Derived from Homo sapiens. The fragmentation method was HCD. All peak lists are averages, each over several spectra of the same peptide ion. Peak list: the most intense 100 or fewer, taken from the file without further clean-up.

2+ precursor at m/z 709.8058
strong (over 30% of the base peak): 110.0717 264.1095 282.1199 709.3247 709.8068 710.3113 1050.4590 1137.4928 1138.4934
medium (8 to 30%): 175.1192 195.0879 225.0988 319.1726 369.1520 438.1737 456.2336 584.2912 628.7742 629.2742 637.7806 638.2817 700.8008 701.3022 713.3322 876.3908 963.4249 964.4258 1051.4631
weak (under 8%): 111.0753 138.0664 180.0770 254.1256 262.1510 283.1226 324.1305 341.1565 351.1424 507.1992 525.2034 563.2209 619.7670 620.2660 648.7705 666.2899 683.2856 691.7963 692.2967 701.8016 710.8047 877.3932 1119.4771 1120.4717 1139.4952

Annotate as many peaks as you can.
m/z 175.1192: y1 +R
m/z 262.1510: y2 +S
m/z 319.1726: y3 +G
m/z 456.2336: y4 +H
m/z 584.2912: y5 +Q
m/z 713.3322: y6 +E
m/z 876.3908: y7 +Y
m/z 963.4249: y8 +S
m/z 1050.4590: y9 +S
m/z 1137.4928: y10 +S
m/z 637.7806: y11 2+ +H
m/z 666.2899: y12 2+ +G
m/z 282.1199: b3 +SGH
m/z 369.1520: b4 +S
m/z 1119.4771: y10-H2O
m/z 1120.4717: y10-NH3
m/z 628.7742: y11-H2O 2+
m/z 264.1095: b3-H2O
m/z 351.1424: b4-H2O
m/z 438.1737: b5-H2O
m/z 525.2034: b6-H2O
m/z 254.1256: a3
m/z 341.1565: a4
m/z 700.8008: precursor-H2O 2+
m/z 709.8068: precursor 2+
m/z 195.0879: internal-GH
m/z 225.0988: internal-HS
m/z 110.0717: imm H
m/z 111.0753: imm H isotope
m/z 283.1226: b3 isotope
m/z 629.2742: y11-H2O 2+ isotope
m/z 638.2817: y11 2+ isotope
m/z 701.3022: precursor-H2O 2+ isotope
m/z 701.8016: precursor-H2O 2+ 2nd isotope
m/z 710.3113: precursor 2+ isotope
m/z 710.8047: precursor 2+ 2nd isotope
m/z 877.3932: y7 isotope
m/z 964.4258: y8 isotope
m/z 1051.4631: y9 isotope
m/z 1138.4934: y10 isotope
m/z 1139.4952: y10 2nd isotope

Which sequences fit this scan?
SGHSSSYEQHGSR (firm, 99%)